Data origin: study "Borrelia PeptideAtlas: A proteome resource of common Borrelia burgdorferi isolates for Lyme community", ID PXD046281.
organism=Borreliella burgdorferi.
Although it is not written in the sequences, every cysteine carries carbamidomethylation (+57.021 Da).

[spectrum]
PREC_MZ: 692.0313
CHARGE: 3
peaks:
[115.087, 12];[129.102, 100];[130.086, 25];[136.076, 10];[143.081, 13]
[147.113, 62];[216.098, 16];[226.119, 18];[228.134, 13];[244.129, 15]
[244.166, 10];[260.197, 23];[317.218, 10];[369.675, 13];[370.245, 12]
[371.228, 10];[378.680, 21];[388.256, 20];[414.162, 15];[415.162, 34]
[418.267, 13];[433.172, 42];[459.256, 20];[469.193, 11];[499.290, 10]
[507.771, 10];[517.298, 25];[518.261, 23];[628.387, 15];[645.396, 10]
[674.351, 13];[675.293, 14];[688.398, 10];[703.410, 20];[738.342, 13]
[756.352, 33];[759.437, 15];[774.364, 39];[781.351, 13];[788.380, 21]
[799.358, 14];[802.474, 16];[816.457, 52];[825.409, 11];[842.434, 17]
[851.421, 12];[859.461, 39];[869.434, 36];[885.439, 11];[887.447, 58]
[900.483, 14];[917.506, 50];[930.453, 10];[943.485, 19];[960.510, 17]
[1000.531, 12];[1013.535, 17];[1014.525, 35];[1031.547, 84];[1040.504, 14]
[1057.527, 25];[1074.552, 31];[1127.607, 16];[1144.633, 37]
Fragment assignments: [(147.113, "y1 +K"), (260.197, "y2 +I"), (388.256, "y3 +Q"), (517.298, "y4 +E"), (645.396, "y5 +K"), (759.437, "y6 +N"), (816.457, "y7 +G"), (917.506, "y8 +T"), (459.256, "y8(2+)"), (1031.547, "y9 +N"), (1144.633, "y10 +I"), (129.102, "y1-18"), (130.086, "y1-17"), (370.245, "y3-18"), (371.228, "y3-17"), (499.290, "y4-18"), (900.483, "y8-17"), (1013.535, "y9-18"), (1014.525, "y9-17"), (1127.607, "y10-17")]
Candidate: [+42.0106]-VDKDN[+0.9840]TTIINTGNKEQIK (0.55); [+42.0106]-VDKDNTTIINTGNKEQIK picked at isotope +1 (0.35)
The extra dalton could be deamidation or an isotope peak.